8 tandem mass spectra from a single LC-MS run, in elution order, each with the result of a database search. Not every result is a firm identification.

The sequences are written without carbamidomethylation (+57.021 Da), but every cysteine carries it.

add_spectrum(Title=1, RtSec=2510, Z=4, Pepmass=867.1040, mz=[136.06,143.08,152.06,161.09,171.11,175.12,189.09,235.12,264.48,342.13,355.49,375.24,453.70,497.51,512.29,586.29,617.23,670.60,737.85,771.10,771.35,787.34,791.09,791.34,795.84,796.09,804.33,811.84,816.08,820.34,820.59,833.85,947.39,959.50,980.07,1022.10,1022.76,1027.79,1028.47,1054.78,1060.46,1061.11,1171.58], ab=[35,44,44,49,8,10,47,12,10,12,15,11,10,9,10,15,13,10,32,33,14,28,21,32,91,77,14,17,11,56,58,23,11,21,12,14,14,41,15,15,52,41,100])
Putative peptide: STPEDHRNS[+79.9663]STETDQQPHS[+79.9663]PDSSSSVHSIR, 0.15; STPEDHRNSS[+79.9663]TETDQQPHS[+79.9663]PDSSSSVHSIR, 0.15; STPEDHRNSST[+79.9663]ETDQQPHS[+79.9663]PDSSSSVHSIR, 0.10; STPEDHRNSSTET[+79.9663]DQQPHS[+79.9663]PDSSSSVHSIR, 0.10
Positional isomers that this scan does not fully resolve.
Neutral mass: 3464.387 Da
Marked peaks, assuming the first:
- a2, 161.09
- y1, 175.12
- b2, 189.09
- internal PED, 342.13
- y3, 375.24
- y4, 512.29
- y11(2+), 586.29
- y14-98(2+), 737.85
- y9, 959.50
- y11, 1171.58

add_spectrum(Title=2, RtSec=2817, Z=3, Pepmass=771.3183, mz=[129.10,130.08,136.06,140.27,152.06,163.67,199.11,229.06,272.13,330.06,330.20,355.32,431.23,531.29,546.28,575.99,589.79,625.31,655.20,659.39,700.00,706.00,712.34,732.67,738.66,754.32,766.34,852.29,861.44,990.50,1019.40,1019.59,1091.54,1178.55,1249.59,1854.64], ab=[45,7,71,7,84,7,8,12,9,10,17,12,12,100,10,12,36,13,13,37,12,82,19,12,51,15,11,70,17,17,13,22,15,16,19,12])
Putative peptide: RDS[+79.9663]S[+79.9663]ESQLASTESDKPTTGR, 0.30; RDS[+79.9663]SES[+79.9663]QLASTESDKPTTGR, 0.30; RDSS[+79.9663]ES[+79.9663]QLASTESDKPTTGR, 0.30
Positional isomers that this scan does not fully resolve.
Neutral mass: 2310.933 Da
Marked peaks, assuming the first:
- b2, 272.13
- y6(2+), 330.20
- y8(2+), 431.23
- y5, 531.29
- y10(2+), 546.28
- y11(2+), 589.79
- y12(2+), 625.31
- y6, 659.39
- precursor-98(3+), 738.66
- b7-98, 852.29
- y8, 861.44
- y9, 990.50
- y10, 1091.54
- y11, 1178.55
- y12, 1249.59

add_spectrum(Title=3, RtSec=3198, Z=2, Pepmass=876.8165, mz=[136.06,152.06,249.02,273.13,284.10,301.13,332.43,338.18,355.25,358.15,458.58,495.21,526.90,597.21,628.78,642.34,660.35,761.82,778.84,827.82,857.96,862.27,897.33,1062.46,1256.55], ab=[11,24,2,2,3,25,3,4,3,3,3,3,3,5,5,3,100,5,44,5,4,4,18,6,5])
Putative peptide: YHGHS[+79.9663]MSDPGVS[+79.9663]YR, 0.70; YHGHSMS[+79.9663]DPGVS[+79.9663]YR, 0.20
Positional isomers that this scan does not fully resolve.
Neutral mass: 1751.618 Da
Marked peaks, assuming the first:
- a2, 273.13
- b2, 301.13
- y2, 338.18
- b3, 358.15
- b4, 495.21
- y6-98, 660.35
- precursor-98(2+), 827.82
- b7-18, 862.27
- b8-98, 897.33

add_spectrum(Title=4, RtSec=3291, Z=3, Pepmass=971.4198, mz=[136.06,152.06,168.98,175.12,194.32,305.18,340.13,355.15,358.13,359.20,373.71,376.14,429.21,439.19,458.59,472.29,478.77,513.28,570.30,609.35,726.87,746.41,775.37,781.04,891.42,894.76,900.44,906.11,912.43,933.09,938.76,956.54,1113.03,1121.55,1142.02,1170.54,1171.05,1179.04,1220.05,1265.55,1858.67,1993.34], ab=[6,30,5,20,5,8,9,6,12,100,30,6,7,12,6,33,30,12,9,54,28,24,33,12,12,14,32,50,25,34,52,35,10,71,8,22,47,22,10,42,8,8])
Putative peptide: SGSGSVGNGSSRYS[+79.9663]PSQNS[+79.9663]PIHHIPSR, 0.65; SGSGSVGNGSS[+79.9663]RYSPSQNS[+79.9663]PIHHIPSR, 0.15; SGSGSVGNGS[+79.9663]SRYSPSQNS[+79.9663]PIHHIPSR, 0.15
Positional isomers that this scan does not fully resolve.
Neutral mass: 2911.238 Da
Marked peaks, assuming the first:
- y1, 175.12
- y5(2+), 305.18
- b5-18, 358.13
- y3, 359.20
- y6(2+), 373.71
- b5, 376.14
- y4, 472.29
- y8(2+), 478.77
- y9-98(2+), 513.28
- y10-98(2+), 570.30
- y5, 609.35
- y6, 746.41
- y13(2+), 775.37
- precursor-98(3+), 938.76
- y8, 956.54
- y20-98(2+), 1142.02
- y21-98(2+), 1170.54
- y21-98(2+)+i, 1171.05
- b14-98, 1265.55

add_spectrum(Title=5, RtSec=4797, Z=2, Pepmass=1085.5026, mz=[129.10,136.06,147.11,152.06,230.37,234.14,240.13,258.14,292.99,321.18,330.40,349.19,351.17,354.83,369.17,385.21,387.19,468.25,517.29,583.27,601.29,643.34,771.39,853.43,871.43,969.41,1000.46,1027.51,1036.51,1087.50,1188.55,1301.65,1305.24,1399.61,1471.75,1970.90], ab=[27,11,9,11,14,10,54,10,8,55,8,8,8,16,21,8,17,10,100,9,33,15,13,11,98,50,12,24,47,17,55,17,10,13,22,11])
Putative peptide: EKEVDGLLTSEPMGS[+79.9663]PVSSK, 0.99
Modifications: phosphorylation on S15
Formula: C88H149N22O37PS
Calculated monoisotopic mass: 2168.9912 Da
Cleavages seen: 9 of 19
Neutral mass: 2168.991 Da
Residues whose order the peaks leave open: E1-K2, V4-D5, G6-L7, L8-E11, P12-S15, P16-V17
Marked peaks:
- y1-18, 129.10
- y1, 147.11
- y2, 234.14
- b2-18, 240.13
- b2, 258.14
- y3, 321.18
- b3-18, 369.17
- internal VDGL, 385.21
- b3, 387.19
- b4-18, 468.25
- y5, 517.29
- b5-18, 583.27
- b5, 601.29
- y7-98, 643.34
- b7, 771.39
- y9-98, 871.43
- y9, 969.41
- precursor-98(2+), 1036.51
- y11-98, 1087.50
- y12-98, 1188.55
- y13-98, 1301.65
- y13, 1399.61
- y15-98, 1471.75

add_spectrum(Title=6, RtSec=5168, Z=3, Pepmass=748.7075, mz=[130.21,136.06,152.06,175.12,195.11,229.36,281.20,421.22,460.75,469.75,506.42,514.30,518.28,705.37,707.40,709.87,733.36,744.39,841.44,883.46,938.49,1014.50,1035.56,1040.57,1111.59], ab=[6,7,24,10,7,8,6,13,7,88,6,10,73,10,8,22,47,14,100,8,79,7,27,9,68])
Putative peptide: AS[+79.9663]LENVHPPIAPPPTEIPER, 0.90
Modifications: phosphorylation on S2
Formula: C97H155N26O33P
Calculated monoisotopic mass: 2243.0987 Da
Cleavages seen: 7 of 19
Neutral mass: 2243.101 Da
Residues whose order the peaks leave open: A1-H7, P8-A11, T15-E16, I17-E19
Marked peaks:
- y1, 175.12
- internal PP, 195.11
- y7(2+), 421.22
- y8-18(2+), 460.75
- y8(2+), 469.75
- y4, 514.30
- y9(2+), 518.28
- y13(2+), 707.40
- b7-98, 733.36
- y6, 744.39
- y7, 841.44
- y8, 938.49
- y9, 1035.56
- b10-98, 1040.57
- b11-98, 1111.59

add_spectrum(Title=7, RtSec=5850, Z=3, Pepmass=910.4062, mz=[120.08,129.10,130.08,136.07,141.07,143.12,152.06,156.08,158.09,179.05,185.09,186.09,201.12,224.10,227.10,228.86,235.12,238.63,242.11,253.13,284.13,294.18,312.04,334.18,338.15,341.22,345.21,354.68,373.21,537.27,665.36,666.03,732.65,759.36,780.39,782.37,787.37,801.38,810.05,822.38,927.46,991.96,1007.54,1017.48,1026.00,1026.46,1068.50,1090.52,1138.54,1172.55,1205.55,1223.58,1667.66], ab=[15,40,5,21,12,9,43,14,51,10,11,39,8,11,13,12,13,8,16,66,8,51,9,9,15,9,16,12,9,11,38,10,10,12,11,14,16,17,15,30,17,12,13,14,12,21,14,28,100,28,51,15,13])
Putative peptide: NATS[+79.9663]PQVQRPSFMDYFDKQDFK, 0.80; NAT[+79.9663]SPQVQRPSFMDYFDKQDFK, 0.05
Positional isomers that this scan does not fully resolve.
Neutral mass: 2728.197 Da
Marked peaks, assuming the first:
- Imm-F, 120.08
- y1-18, 129.10
- y1-17, 130.08
- a2, 158.09
- internal PS, 185.09
- b2, 186.09
- y2, 294.18
- y4, 537.27
- y5, 665.36
- y6, 780.39
- y7, 927.46
- y16-17(2+), 1017.48
- y8, 1090.52
- y18(2+), 1138.54
- y9, 1205.55
- y20-98(2+), 1223.58

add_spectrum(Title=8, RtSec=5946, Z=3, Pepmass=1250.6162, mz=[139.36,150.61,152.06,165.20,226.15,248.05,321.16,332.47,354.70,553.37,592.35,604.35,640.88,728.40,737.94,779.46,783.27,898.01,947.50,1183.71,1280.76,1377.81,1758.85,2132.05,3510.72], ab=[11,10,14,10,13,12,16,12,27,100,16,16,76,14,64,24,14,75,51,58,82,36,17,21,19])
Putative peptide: KPSKYPLCSADAAVSTT[+79.9663]PPGS[+79.9663]PPPPPPLPEPPVLK, 0.30; KPSKYPLCSADAAVS[+79.9663]TTPPGS[+79.9663]PPPPPPLPEPPVLK, 0.25; KPSKYPLCS[+79.9663]ADAAVSTTPPGS[+79.9663]PPPPPPLPEPPVLK, 0.15; KPSKYPLCSADAAVST[+79.9663]TPPGS[+79.9663]PPPPPPLPEPPVLK, 0.10
Positional isomers that this scan does not fully resolve.
Neutral mass: 3748.827 Da
Marked peaks, assuming the first:
- b2, 226.15
- y5, 553.37
- y11(2+), 592.35
- b5, 604.35
- y12(2+), 640.88
- y14(2+), 737.94
- y7, 779.46
- y18-98(2+), 898.01
- y11, 1183.71
- y12, 1280.76
- y13, 1377.81

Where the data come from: The sample derives from Homo sapiens. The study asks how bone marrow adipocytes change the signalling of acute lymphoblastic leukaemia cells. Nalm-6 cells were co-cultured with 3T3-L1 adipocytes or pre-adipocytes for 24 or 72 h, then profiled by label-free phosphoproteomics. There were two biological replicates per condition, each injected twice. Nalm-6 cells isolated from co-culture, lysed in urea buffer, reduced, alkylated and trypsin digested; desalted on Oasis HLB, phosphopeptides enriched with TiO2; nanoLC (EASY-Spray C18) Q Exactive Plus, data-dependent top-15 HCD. Sample conditions: strain: Nalm-6; material: leukaemia cells isolated from co-culture; health: acute lymphoblastic leukaemia; medium: RPMI 1640 with 10% FBS; extract: phosphopeptides (TiO2 enrichment). Protease for the digest: trypsin.